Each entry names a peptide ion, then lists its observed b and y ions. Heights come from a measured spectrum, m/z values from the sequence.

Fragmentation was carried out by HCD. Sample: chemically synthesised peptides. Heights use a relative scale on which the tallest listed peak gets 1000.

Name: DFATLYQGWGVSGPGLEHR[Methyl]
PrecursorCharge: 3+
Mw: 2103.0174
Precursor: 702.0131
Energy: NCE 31
ions:
  189.135: 170  # y1
  263.103: 910  # b2
  326.194: 230  # y2
  334.140: 320  # b3
  361.701: 240  # y6^2+
  390.212: 110  # y7^2+
  433.728: 160  # y8^2+
  435.187: 170  # b4
  455.236: 120  # y3
  511.773: 80  # y10^2+
  548.271: 40  # b5
  568.320: 20  # y4
  604.812: 100  # y11^2+
  625.342: 90  # y5
  633.323: 250  # y12^2+
  697.352: 170  # y13^2+
  711.335: 20  # b6
  722.394: 390  # y6
  778.884: 440  # y14^2+
  779.416: 780  # y7
  835.426: 160  # y15^2+
  866.448: 1000  # y8
  885.950: 170  # y16^2+
  921.468: 200  # y17^2+
  965.516: 150  # y9
  1022.538: 670  # y10
  1208.617: 120  # y11
  1265.639: 310  # y12
  1393.697: 50  # y13

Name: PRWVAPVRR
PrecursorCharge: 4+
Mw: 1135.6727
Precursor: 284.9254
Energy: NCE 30
ions:
  175.119: 530  # y1
  220.624: 140  # b3^2+
  254.161: 940  # b2
  264.174: 1000  # y4^2+
  299.693: 950  # y5^2+
  347.214: 350  # y8^3+
  349.227: 300  # y6^2+
  440.240: 160  # b3
  442.267: 310  # y7^2+
  527.341: 130  # y4

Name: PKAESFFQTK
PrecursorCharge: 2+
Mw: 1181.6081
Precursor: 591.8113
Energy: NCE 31
ions:
  147.113: 90  # y1
  226.155: 390  # b2
  248.160: 140  # y2
  297.192: 110  # b3
  376.219: 60  # y3
  426.235: 50  # b4
  468.235: 10  # b8^2+
  513.267: 20  # b5
  523.287: 80  # y4
  543.285: 520  # y9^2+
  660.335: 40  # b6
  670.356: 60  # y5
  757.388: 200  # y6
  807.404: 50  # b7
  886.430: 200  # y7
  935.462: 70  # b8
  957.468: 1000  # y8
  1036.510: 40  # b9
  1085.563: 130  # y9

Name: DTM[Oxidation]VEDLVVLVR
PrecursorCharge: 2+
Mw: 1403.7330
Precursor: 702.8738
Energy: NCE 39
ions:
  175.119: 400  # y1
  217.082: 90  # b2
  274.187: 130  # y2
  364.117: 340  # b3
  387.271: 250  # y3
  463.186: 50  # b4
  486.340: 300  # y4
  585.408: 320  # y5
  698.492: 560  # y6
  813.519: 580  # y7
  942.562: 1000  # y8
  1041.630: 650  # y9

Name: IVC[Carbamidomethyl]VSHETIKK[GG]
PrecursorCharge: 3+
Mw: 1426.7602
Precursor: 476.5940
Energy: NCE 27
ions:
  213.160: 100  # b2
  261.156: 90  # y1
  373.190: 20  # b3
  389.251: 50  # y2
  435.246: 30  # y6^2+
  478.762: 80  # y7^2+
  502.335: 10  # y3
  528.296: 70  # y8^2+
  603.382: 40  # y4
  608.311: 1000  # y9^2+
  657.845: 430  # y10^2+
  732.425: 40  # y5
  869.484: 30  # y6
  956.516: 60  # y7
  1055.584: 10  # y8

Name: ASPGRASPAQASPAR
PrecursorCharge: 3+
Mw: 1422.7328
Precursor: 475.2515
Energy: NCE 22
ions:
  159.076: 186  # b2
  172.108: 12  # y3^2+
  215.624: 12  # y4^2+
  315.172: 58  # y6^2+
  343.209: 93  # y3
  362.690: 23  # b8^2+
  398.209: 47  # b9^2+
  399.217: 47  # y8^2+
  430.241: 163  # y4
  462.238: 151  # b10^2+
  469.252: 116  # b5
  497.757: 58  # b11^2+
  501.278: 279  # y5
  541.273: 23  # b12^2+
  584.813: 47  # y12^2+
  625.318: 23  # b14^2+
  627.321: 35  # b7
  629.337: 116  # y6
  633.339: 1000  # y13^2+
  676.855: 23  # y14^2+
  700.374: 12  # y7
  795.411: 47  # b9

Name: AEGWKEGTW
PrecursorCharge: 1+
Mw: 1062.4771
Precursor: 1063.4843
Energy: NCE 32
ions:
  201.087: 220  # b2
  205.097: 100  # y1
  258.108: 340  # b3
  306.145: 80  # y2
  444.188: 530  # b4
  572.283: 170  # b5
  620.304: 1000  # y5
  701.325: 910  # b6
  758.347: 370  # b7
  806.383: 210  # y6
  859.394: 320  # b8
  863.405: 250  # y7

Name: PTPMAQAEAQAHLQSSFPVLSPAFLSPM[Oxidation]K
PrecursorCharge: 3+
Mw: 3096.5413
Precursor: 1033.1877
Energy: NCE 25
ions:
  199.108: 291  # b2
  296.160: 18  # b3
  391.201: 291  # y3
  427.201: 91  # b4
  453.741: 18  # y8^2+
  478.233: 145  # y4
  498.238: 109  # b5
  591.317: 55  # y5
  617.288: 73  # b12^2+
  626.297: 91  # b6
  651.860: 291  # y12^2+
  673.830: 91  # b13^2+
  697.334: 73  # b7
  725.394: 73  # y13^2+
  737.859: 127  # b14^2+
  781.375: 109  # b15^2+
  824.891: 109  # b16^2+
  826.376: 55  # b8
  898.425: 327  # b17^2+
  906.475: 400  # y8
  932.997: 36  # y17^2+
  946.952: 36  # b18^2+
  993.507: 382  # y9
  996.486: 109  # b19^2+
  1001.527: 127  # y18^2+
  1025.472: 55  # b10
  1037.046: 73  # y19^2+
  1053.028: 109  # b20^2+
  1096.544: 109  # b21^2+
  1101.075: 55  # y20^2+
  1106.591: 218  # y10
  1136.593: 127  # y21^2+
  1201.115: 109  # y22^2+
  1205.660: 73  # y11
  1233.568: 36  # b12
  1236.633: 255  # y23^2+
  1300.662: 164  # y24^2+
  1302.713: 1000  # y12
  1336.181: 291  # y25^2+
  1346.652: 36  # b13
  1401.701: 73  # y26^2+
  1402.707: 36  # b27^2+
  1449.781: 127  # y13
  1450.228: 455  # y27^2+
  1536.813: 73  # y14
  1623.845: 109  # y15
  1751.904: 55  # y16
  1795.843: 55  # b17

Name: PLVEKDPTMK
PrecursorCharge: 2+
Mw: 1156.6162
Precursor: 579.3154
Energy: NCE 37
ions:
  147.113: 260  # y1
  211.144: 530  # b2
  278.153: 160  # y2
  310.213: 100  # b3
  379.201: 100  # y3
  439.255: 110  # b4
  474.247: 30  # y8^2+
  476.254: 1000  # y4
  591.281: 120  # y5
  682.377: 70  # b6
  719.376: 150  # y6
  848.418: 200  # y7
  880.477: 20  # b8
  947.487: 310  # y8
  1060.571: 100  # y9

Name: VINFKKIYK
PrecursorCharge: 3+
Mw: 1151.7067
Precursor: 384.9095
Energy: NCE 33
ions:
  147.113: 1000  # y1
  213.160: 310  # b2
  310.176: 690  # y2
  340.229: 40  # y5^2+
  413.763: 250  # y6^2+
  423.260: 380  # y3
  470.784: 530  # y7^2+
  527.326: 390  # y8^2+
  551.355: 640  # y4
  679.450: 640  # y5
  826.519: 480  # y6
  940.561: 230  # y7

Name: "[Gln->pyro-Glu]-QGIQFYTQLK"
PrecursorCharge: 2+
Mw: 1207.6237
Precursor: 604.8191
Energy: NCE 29
ions:
  147.113: 240  # y1
  169.061: 20  # b2
  260.197: 220  # y2
  282.145: 370  # b3
  326.687: 20  # y5^2+
  388.255: 130  # y3
  410.203: 690  # b4
  464.250: 50  # y7^2+
  489.303: 510  # y4
  557.272: 350  # b5
  652.366: 940  # y5
  720.335: 30  # b6
  799.435: 1000  # y6
  821.383: 30  # b7
  927.493: 140  # y7
  1062.526: 30  # b9

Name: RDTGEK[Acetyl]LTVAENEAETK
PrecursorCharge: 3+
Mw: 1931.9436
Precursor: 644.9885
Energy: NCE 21
ions:
  147.113: 40  # y1
  248.160: 130  # y2
  365.180: 320  # b6^2+
  377.203: 110  # y3
  421.722: 220  # b7^2+
  446.206: 50  # y8^2+
  448.240: 100  # y4
  472.246: 610  # b8^2+
  495.741: 140  # y9^2+
  521.780: 140  # b9^2+
  546.264: 160  # y10^2+
  557.299: 270  # b10^2+
  559.247: 30  # b5
  577.283: 40  # y5
  621.820: 50  # b11^2+
  691.326: 250  # y6
  729.353: 250  # b6
  743.363: 100  # b13^2+
  778.881: 40  # b14^2+
  820.368: 420  # y7
  842.437: 330  # b7
  843.402: 150  # b15^2+
  891.405: 1000  # y8
  943.484: 180  # b8
  990.474: 380  # y9
  1042.553: 130  # b9
  1091.521: 300  # y10
  1204.606: 50  # y11

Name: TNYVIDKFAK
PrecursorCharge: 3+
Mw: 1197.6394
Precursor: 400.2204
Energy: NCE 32
ions:
  147.113: 240  # y1
  183.113: 20  # y3^2+
  216.098: 340  # b2
  218.150: 220  # y2
  247.160: 30  # y4^2+
  304.674: 50  # y5^2+
  361.216: 230  # y6^2+
  365.218: 490  # y3
  379.161: 120  # b3
  410.750: 130  # y7^2+
  478.230: 20  # b4
  492.282: 60  # y8^2+
  493.313: 390  # y4
  549.303: 20  # y9^2+
  591.314: 50  # b5
  608.340: 690  # y5
  721.424: 1000  # y6
  820.493: 360  # y7
  983.556: 20  # y8